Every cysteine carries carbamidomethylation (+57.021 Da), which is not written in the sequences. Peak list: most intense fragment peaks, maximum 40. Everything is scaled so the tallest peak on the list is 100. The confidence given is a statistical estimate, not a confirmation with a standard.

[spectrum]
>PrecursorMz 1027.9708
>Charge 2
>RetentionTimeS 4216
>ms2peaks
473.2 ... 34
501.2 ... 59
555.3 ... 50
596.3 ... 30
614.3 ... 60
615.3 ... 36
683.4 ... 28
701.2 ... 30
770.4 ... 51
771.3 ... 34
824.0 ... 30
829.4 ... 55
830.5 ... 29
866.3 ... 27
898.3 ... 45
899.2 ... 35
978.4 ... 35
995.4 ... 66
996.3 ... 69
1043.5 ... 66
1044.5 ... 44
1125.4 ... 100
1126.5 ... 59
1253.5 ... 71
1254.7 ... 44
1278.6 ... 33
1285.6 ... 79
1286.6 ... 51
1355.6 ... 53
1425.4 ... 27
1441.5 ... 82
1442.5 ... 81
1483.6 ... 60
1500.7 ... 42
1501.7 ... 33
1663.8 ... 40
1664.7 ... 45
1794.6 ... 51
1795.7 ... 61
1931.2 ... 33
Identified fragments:
ion	m/z
y(4)	555.3
y(6) +SQ	770.4
y(7) +Q	898.3
y(9) +LN	1125.4
y(10) +Q	1253.5
y(12) +ST	1441.5
b(4)	501.2
b(5) +I	614.3
b(6) +S	701.2
b(9) +TQL	1043.5
b(11) +NQ	1285.6
b(13) +SQ	1500.7
b(14) +Y	1663.8
b(5)-H2O	596.3
b(12)-NH3	1355.6
b(13)-NH3	1483.6
b(6)-H2O or y(5)	683.4
b(9)+i	1044.5
y(9)+i	1126.5
b(11)+i	1286.6
y(12)+i	1442.5
b(13)+i	1501.7
b(14)+i	1664.7
ID: (ac)-ELTDISTQLNQSQYMNQ
Confidence: strong
Modified residues: acetylation on the N-terminus; Theoretical neutral mass: 2053.9262 Da; Error: +0.4 ppm; Share of listed intensity explained: 64%; Bonds covered: 10 of 16; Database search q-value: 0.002; From protein: RNA helicase (TCDM_04204, V5B1V6); Location: 420-436; Species: Trypanosoma cruzi; Precursor neutral mass: 2053.927 Da; Order not shown by the fragments: E1-D4, S12-Q13, M15-Q17

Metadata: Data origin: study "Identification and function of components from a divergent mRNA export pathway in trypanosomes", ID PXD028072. The sample under study is from Trypanosoma cruzi Dm28c. Affinity-purified proteins were run into 4–12% NuPAGE gel, silver-stained, excised and digested in-gel with trypsin; peptides were analysed by nano LC-MS/MS on C18 with an Orbitrap (data-dependent CID). Sample details: strain: Dm28c; treatment: pull-down bait TcSub2. The digestion used trypsin. The instrument in this experiment was LTQ Orbitrap XL ETD. Expect fragment mass errors of up to 0.5 m/z.